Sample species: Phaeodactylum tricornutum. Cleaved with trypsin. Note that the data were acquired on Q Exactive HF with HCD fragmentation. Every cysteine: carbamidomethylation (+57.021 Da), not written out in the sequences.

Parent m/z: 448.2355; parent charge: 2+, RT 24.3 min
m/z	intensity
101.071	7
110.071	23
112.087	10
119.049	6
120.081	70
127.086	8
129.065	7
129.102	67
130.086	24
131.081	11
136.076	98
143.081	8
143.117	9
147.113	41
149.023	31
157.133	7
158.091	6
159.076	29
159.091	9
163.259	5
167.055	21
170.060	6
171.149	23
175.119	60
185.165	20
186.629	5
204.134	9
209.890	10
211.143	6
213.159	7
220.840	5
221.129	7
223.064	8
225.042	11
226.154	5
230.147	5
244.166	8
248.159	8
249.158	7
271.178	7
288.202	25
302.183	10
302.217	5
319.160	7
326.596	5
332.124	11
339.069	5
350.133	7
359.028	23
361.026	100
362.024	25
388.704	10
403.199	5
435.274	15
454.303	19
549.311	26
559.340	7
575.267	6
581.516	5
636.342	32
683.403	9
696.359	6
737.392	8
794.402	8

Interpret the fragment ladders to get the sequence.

Precursor m/z = 448.2355, charge = 2+, neutral mass = 894.456 Da.

With water plus a proton (19.018) as the starting point, the y ladder from the C-terminus reads:
y1 175.119: +156.101 = R
y2 288.202: +113.083 = L/I
y3 435.274: +147.072 = F
y4 549.311: +114.037 = N
y5 636.342: +87.031 = S
y6 737.392: +101.050 = T
y7 794.402: +57.010 = G
From the end of the y ladder to the whole peptide (MH+): 101.06 = T

The matching peptide is TGTSNFLR; 894.456 Da is its calculated mass. Telling L from I takes more than these masses.

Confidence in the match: 99%
Annotation: y(1) +R (175.119); y(2) +L (288.202); y(3) +F (435.274); y(4) +N (549.311); y(5) +S (636.342); y(6) +T (737.392); y(7) +G (794.402); b(2) +TG (159.076); y(1)-NH3 (158.091); y(2)-NH3 (271.178); y(7)-H2O^2+ (388.704); a(2) (131.081); R-NH3 immonium (112.087); F immonium (120.081)